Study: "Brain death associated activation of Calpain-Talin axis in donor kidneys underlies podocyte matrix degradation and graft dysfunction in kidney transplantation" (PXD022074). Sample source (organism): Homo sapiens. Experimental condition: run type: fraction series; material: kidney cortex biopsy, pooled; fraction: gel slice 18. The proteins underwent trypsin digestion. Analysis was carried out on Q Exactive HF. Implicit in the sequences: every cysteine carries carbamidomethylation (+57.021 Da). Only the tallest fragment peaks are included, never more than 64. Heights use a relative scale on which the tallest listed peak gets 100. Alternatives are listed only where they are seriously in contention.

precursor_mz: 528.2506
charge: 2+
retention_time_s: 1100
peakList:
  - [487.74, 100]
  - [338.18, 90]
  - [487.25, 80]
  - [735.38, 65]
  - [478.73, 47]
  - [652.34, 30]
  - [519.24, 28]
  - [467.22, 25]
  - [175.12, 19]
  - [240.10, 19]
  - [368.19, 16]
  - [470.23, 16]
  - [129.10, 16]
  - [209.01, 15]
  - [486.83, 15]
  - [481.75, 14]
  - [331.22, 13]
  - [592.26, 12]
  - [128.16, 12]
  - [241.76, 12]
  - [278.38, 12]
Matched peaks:
ion	m/z
y1 +R	175.12
y2 +Y	338.18
y3 +E	467.22
y5 +GK	652.34
y6-CH4SO	735.38
b2-NH3	240.10
p-H2O^2	519.24
Suggested sequence: QQM[Oxidation]GKEYR, near certain, 99%
Elemental formula: C43H70N14O15S
Precursor error: +0.1 ppm
Matched intensity: 42%
From protein: 14-3-3 protein beta/alpha (YWHAB, P31946)
Position in protein: 78-85
Taxon: Homo sapiens